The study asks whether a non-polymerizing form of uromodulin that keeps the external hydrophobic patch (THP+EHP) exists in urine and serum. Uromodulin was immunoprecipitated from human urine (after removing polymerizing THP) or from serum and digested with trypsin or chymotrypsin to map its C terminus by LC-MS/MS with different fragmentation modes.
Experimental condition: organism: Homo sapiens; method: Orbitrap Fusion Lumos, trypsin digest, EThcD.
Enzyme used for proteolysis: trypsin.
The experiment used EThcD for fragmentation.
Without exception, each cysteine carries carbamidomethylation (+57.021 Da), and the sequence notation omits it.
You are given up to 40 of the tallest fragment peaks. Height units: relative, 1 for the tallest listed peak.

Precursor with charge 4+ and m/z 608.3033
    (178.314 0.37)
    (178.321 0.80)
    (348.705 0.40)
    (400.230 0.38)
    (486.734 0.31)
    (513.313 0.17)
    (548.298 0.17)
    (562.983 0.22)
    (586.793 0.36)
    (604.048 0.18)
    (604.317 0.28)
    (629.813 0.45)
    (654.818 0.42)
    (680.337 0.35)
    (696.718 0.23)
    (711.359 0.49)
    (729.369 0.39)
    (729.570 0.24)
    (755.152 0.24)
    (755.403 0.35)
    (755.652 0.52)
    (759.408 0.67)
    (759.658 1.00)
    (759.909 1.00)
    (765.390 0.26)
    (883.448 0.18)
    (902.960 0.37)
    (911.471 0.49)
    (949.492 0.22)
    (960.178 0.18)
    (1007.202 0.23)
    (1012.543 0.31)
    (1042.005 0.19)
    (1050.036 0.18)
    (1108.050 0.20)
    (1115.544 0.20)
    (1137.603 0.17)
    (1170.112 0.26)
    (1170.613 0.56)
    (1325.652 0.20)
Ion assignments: b9^2 486.734, b11^2 586.793, precursor-NH3^4 604.048, y10^2 629.813, y11^2 680.337, y13^2 765.390, c16^2 883.448, c18^2 1042.005, z18^2 1050.036
Rank 1: AEDKQESIAVTGWVPHWMFAK - high
Modifications: none; Calculated mass: 2429.1838 Da; Intensity explained: 17%; Cleavages seen: 7 of 20; Residues the ladder does not order: A1-D3, K4-I8, G12-H16, W17-M18, F19-K21